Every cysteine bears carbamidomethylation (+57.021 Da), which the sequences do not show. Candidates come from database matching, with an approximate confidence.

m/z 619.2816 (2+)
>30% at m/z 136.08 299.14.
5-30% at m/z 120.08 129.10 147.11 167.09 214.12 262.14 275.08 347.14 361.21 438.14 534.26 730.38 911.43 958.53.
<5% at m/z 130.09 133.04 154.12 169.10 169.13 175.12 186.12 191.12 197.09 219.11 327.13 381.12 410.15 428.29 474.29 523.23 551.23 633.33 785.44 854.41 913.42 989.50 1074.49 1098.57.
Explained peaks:
ion	m/z
y(1)-H2O	129.10
y(1)-NH3	130.09
imm(C(cam))	133.04
imm(Y)	136.08
y(1)	147.11
y(2)	262.14
int(GGC)	275.08
a(2)	299.14
b(2)	327.13
y(3)	361.21
int(GCY)	381.12
int(YGGC)	438.14
y(4)	474.29
y(7)	854.41
y(8)	911.43
y(9)	1074.49
Candidates, best first:
1. YYGGCYIVDK	99%
Mods: only the fixed ones; Chemical formula: C57H80N12O17S; Precursor mass error: +0.1 ppm

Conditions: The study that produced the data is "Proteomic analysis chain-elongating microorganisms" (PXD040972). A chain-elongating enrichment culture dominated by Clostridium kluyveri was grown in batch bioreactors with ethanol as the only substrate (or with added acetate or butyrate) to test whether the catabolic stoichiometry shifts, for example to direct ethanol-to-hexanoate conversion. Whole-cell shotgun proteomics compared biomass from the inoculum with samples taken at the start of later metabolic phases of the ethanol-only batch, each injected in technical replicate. The sample: organism: Clostridium kluyveri-dominated enrichment culture; material: cell pellet; medium: mineral medium. Digest: trypsin. Spectra from Q Exactive, fragmentation method HCD.